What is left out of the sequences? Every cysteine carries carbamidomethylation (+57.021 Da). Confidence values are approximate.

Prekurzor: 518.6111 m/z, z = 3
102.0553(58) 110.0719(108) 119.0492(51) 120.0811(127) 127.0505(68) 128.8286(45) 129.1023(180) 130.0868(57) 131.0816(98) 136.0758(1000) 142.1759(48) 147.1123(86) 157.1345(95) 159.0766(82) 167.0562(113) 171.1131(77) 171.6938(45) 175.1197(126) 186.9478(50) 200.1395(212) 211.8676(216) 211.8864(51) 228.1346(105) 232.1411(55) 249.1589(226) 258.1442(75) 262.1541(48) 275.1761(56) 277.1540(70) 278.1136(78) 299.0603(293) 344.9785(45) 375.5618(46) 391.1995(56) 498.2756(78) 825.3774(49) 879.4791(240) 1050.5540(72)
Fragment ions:
175.1197  y1
498.2756  y4
879.4791  y8
1050.5540  y10
277.1540  b2
391.1995  b3
249.1589  a2
171.1131  int. IG
200.1395  int. NI-CO
228.1346  int. NI
278.1136  int. YN
110.0719  H immonium
136.0758  Y immonium
Putative IDs:
1) IYNIGNPGNIHSVR, probability 90%
Modified residues: none
Theoretical neutral mass: 1552.8110 Da
Intensity explained: 53%
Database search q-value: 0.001
Observed mass: 1552.811 Da
Order taken from the database: I1-Y2, G5-N6, P7-I10, H11-V13

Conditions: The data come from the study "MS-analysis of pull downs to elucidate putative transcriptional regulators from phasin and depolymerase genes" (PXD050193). In terms of species, the sample is from Cupriavidus necator H16. Conditions of this sample: strain: Re2058/pCB113 (derived from H16); material: promoter pull-down eluate from crude protein extract; medium: mineral salts medium with canola oil and urea; treatment: promoter DNA pull-down. The peptides result from digestion with trypsin. Spectrometer: Q Exactive HF. Where isotope peaks gave a fragment's charge, it was converted to its singly charged m/z.